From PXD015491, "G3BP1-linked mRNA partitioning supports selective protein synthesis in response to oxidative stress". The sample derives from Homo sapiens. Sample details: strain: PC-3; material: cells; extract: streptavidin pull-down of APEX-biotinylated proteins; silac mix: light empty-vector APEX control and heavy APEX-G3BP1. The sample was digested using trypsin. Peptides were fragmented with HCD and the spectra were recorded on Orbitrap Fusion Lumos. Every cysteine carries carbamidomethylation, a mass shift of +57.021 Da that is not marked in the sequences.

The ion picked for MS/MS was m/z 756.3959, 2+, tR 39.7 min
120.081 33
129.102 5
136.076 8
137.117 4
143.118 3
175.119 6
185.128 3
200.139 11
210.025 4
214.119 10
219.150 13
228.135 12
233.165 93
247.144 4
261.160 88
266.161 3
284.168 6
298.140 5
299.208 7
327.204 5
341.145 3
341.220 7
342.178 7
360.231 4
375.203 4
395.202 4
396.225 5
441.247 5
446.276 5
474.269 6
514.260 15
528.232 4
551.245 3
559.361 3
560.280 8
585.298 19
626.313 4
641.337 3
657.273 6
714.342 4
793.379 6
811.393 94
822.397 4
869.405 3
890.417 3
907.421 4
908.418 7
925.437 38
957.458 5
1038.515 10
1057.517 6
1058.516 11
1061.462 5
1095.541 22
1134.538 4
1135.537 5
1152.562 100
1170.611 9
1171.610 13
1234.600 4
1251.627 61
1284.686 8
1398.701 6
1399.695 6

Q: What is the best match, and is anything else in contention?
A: {"IFVGGLNPEATEEK(+8.01)": "99%"}

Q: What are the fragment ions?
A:
1152.562 y(11)
811.393 y(7)
233.165 a(2)
261.160 b(2)
1251.627 y(12)
925.437 y(8)
120.081 imm(F)
1095.541 y(10)
585.298 y(5)
514.260 y(4)
219.150 internal FV-28
228.135 internal LN
200.139 internal LN-28
214.119 internal VGG
1038.515 y(9)
342.178 internal GGLN
908.418 y(8)-17
657.273 internal PEATEE
1399.695 y(13) 13C
793.379 y(7)-18
474.269 b(5)
284.168 y(2)
1398.701 y(13)
1135.537 y(11)-17
327.204 internal VGGL
298.140 internal PEA
446.276 a(5)
714.342 y(6)
137.117 y(1)-18
360.231 b(3)
1234.600 y(12)-17
1134.538 y(11)-18
528.232 internal PEATE
626.313 y(12)^2
247.144 internal FV
395.202 y(3)-18
907.421 y(8)-18
266.161 y(2)-18
341.145 internal NPE

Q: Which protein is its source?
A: Isoform 2 of Heterogeneous nuclear ribonucleoprotein A/B (HNRNPAB, Q99729-2), residues 156 to 169 (shared; other genes: 1).

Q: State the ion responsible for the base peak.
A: You are looking at y(11) at m/z 1152.562, which corresponds to the last 11 residues (GGLNPEATEEK), charge 1+.

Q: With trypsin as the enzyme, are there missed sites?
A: No.